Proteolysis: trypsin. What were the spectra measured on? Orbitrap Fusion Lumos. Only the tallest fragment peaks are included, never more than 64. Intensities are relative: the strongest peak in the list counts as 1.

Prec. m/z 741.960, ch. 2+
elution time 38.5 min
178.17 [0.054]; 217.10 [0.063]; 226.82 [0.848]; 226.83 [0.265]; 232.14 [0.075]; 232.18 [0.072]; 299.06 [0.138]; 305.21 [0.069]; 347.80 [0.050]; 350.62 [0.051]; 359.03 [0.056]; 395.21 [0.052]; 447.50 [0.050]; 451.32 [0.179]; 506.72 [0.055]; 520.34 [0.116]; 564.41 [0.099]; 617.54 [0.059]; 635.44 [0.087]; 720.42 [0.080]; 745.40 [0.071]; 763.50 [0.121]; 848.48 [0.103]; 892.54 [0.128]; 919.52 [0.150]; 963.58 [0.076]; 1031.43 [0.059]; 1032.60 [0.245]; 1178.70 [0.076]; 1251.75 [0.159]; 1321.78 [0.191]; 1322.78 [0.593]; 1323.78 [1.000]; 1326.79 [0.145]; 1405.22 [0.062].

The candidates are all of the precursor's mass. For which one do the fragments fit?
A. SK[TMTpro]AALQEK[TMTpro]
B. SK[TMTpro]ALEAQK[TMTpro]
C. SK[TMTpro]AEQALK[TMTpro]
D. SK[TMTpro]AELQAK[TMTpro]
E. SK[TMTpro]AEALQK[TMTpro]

Candidate C: SK[TMTpro]AEQALK[TMTpro].

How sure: firm, 99%
Peak labels:
mz,ion
305.21,intact tag
451.32,y1
520.34,b2
564.41,y2
635.44,y3
720.42,b4
763.50,y4
848.48,b5
892.54,y5
919.52,b6
963.58,y6
1032.60,b7